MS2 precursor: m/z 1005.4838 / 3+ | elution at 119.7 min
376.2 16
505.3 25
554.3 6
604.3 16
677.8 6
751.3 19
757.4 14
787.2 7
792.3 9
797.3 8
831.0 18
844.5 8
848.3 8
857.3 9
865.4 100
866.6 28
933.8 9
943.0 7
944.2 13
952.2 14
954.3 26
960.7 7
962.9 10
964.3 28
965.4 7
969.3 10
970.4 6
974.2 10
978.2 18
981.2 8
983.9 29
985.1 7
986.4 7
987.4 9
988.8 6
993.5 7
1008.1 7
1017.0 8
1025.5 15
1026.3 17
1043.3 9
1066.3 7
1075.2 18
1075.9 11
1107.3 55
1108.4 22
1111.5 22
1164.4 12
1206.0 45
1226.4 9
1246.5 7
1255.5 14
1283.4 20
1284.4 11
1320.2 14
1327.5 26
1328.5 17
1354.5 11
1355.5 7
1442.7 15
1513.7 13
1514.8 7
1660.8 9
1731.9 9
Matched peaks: 376.2 y1 +K[+229.1629], 505.3 y2 +E, 604.3 y3 +V, 751.3 y4 +M[+15.9949], 865.4 y5 +N, 1111.5 y7 +FV, 1283.4 y9 +GD, 1354.5 y10 +A, 677.8 y10++, 933.8 y14++, 962.9 y15++ +G, 831.0 b13++, 952.2 b16++ +AGD, 1026.3 b17++ +F, 1075.9 b18++ +V, 1206.0 b20++ +NM[+15.9949], 1255.5 b21++ +V, 1320.2 b22++ +E, 848.3 y5-NH3, 1327.5 y22-H2O++, 857.3 b14-H2O++, 1017.0 b17-H2O++, 1066.3 b18-H2O++, 1246.5 b21-H2O++, 1284.4 y9 13C, 1355.5 y10 13C
Sequences that fit: {"[+229.1629]-IMQSSSEVGYDAM[+31.9898]AGDFVNM[+15.9949]VEK[+229.1629]": "70%", "[+229.1629]-IM[+31.9898]QSSSEVGYDAMAGDFVNM[+15.9949]VEK[+229.1629]": "5%"}
Observed mass: 3013.430 Da

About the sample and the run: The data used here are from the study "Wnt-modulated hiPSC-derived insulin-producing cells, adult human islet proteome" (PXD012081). Material from Homo sapiens was analysed. Conditions of this sample: run type: fraction series; material: hiPSC-derived pancreatic endocrine cells and adult pancreatic islets (mixed in TMT pool); extract: basic pH reversed-phase peptide fraction. The proteins were cleaved with trypsin. Fragmentation: CID; instrument: Orbitrap Fusion. The fragment scans are low resolution (about ±0.5 m/z).